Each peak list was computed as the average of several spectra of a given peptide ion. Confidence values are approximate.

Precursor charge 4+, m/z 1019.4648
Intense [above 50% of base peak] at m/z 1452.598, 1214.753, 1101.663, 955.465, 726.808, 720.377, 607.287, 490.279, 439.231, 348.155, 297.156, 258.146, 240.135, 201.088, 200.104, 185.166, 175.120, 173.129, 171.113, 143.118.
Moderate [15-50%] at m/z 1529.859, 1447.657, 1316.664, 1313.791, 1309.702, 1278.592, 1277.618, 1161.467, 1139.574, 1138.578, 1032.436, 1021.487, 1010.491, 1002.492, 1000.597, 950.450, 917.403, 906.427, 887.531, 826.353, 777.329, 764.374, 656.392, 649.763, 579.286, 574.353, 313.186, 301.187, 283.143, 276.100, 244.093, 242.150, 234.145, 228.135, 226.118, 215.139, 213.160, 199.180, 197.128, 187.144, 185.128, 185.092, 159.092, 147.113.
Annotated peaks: 175.120 y1, 143.118 a2, 171.113 b2, 726.808 y12(2+), 258.146 b3, 1452.598 y12, 240.135 b3-18, 439.231 y3, 1161.467 y9, 777.329 y13(2+), 917.403 y7, 1032.436 y8, 649.763 y10(2+), 1447.657 y24(2+)
Proposed sequence: GISITTSVM[Oxidation]QFPYHDC[Carbamidomethyl]LVN[Deamidated]LLDTPGHEDFSEDTYR (very likely, 90%)
Modified residues: oxidation on M9, carbamidomethylation on C16 and deamidation on N19
Elemental formula: C178H264N44O62S2
Calculated mass: 4073.8299 Da
Explained intensity: 30%
Backbone bonds with an ion: 11 of 34
Protein match: Peptide chain release factor RF3 (prfC, P0A7I4)
Residues: 67-101
Species: Escherichia coli
Residues whose order the peaks leave open: G1-I2, I4-F11, P12-D22, P24-G25, F29-D32, T33-Y34

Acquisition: The sample was sourced from Escherichia coli. Fragmentation = HCD.